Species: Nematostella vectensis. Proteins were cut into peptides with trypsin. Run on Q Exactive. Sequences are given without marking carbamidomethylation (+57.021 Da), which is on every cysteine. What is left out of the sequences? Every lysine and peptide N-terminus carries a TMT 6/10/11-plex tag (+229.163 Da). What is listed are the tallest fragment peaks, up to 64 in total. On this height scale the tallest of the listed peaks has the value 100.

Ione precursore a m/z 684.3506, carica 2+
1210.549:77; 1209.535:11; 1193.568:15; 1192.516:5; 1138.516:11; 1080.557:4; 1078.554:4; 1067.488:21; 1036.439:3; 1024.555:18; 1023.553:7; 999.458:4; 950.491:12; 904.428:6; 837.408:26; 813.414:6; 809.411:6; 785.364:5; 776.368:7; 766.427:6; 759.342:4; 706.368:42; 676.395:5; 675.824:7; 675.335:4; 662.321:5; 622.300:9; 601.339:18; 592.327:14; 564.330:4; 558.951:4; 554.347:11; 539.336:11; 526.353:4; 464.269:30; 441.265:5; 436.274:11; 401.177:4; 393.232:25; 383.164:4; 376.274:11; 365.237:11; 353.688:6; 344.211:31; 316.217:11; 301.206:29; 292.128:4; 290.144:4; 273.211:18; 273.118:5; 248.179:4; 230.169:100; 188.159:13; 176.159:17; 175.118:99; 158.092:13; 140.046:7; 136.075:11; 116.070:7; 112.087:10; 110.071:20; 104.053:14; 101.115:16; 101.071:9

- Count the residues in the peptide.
  Peptide length = 9 residues.

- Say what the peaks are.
  y1+ +R: 175.118
y2+ +D: 290.144
y5+ +MLQ: 662.321
y6+ +N: 776.368
y7+ +Q: 904.428
y8+ +Y: 1067.488
b1+ +A: 301.206
b2+ +Y: 464.269
b3+ +Q: 592.327
b4+ +N: 706.368
b5+ +M: 837.408
b6+ +L: 950.491
b7+ +Q: 1078.554
b8+ +D: 1193.568
y1-NH3+: 158.092
y2-NH3+: 273.118
y3-NH3+: 401.177
y6-NH3+: 759.342
a1+: 273.211
a2+: 436.274
a3+: 564.330
a5+: 809.411
precursor-H2O++: 675.335
internal-YQ: 292.128
imm Q: 101.071
imm M: 104.053
imm R-NH3: 112.087
imm Y: 136.075
tag ion: 230.169

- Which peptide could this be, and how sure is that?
  AYQNMLQDR
Estimated confidence: very strong, 99%

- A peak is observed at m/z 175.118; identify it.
  At m/z 175.118 the ion is y1+, which denotes the last residue (R), charge 1+.

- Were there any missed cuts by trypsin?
  Zero missed sites.